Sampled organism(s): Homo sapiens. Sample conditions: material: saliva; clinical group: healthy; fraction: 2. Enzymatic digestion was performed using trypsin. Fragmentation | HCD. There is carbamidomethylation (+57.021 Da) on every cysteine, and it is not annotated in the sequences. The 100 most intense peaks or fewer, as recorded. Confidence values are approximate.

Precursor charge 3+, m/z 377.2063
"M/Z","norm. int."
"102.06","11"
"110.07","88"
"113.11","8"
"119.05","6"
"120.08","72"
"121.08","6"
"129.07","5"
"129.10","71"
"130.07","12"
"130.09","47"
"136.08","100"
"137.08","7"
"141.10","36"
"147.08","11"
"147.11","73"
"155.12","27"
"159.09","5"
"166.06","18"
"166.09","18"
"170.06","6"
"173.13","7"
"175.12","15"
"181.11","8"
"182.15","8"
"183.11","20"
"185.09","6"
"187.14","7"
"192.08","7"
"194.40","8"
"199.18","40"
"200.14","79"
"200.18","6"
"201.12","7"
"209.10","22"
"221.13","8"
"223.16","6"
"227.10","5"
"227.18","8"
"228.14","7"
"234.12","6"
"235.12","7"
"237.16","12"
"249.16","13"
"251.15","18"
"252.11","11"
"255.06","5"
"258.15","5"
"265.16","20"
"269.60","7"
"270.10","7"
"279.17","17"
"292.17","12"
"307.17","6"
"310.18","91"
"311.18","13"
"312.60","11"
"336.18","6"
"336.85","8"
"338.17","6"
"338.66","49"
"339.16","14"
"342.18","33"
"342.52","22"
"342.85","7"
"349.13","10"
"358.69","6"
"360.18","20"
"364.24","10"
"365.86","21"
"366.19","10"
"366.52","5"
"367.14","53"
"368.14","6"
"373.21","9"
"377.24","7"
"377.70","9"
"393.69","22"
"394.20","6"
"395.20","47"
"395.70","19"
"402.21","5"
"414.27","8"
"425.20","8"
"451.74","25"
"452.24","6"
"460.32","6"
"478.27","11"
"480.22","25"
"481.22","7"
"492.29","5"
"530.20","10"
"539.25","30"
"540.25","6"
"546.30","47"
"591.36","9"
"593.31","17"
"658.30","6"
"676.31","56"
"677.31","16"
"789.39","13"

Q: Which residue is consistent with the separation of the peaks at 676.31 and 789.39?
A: A difference of 113.08 is observed; it matches leucine or isoleucine (L/I), residue mass 113.08.

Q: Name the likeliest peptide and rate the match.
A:
1) NILIHNN(+0.98)YK (almost certain)

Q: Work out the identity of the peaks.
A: 110.07: immonium H, 129.10: y1-H2O, 130.09: y1-NH3, 136.08: immonium Y, 137.08: immonium Y+i, 147.08: y2-NH3(2+), 147.11: y1, 199.18: int IL-CO, 200.14: a2, 200.18: int IL-CO+i, 223.16: int IH-CO, 227.18: int IL, 228.14: b2, 251.15: int IH, 252.11: int HN, 292.17: y2-H2O, 310.18: y2, 311.18: y2+i, 338.66: y5(2+), 339.16: y5(2+)+i, 364.24: int LIH, 367.14: int HNN(+0.98), 368.14: int HNN(+0.98)+i, 395.20: y6(2+), 395.70: y6(2+)+i, 402.21: b7-NH3(2+), 425.20: y3, 451.74: y7(2+), 452.24: y7(2+)+i, 480.22: int IHNN(+0.98), 481.22: int IHNN(+0.98)+i, 530.20: int HNN(+0.98)Y, 539.25: y4, 540.25: y4+i, 676.31: y5, 677.31: y5+i, 789.39: y6

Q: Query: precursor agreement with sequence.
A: By calculation the m/z is 377.2049, which means an error of +3.8 ppm.

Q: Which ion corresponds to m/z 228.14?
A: The m/z 228.14 peak is b2, meaning the first 2 residues (NI), charge 1+.

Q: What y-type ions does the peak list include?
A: y1, y2, y3, y4, y5, y6 and y7.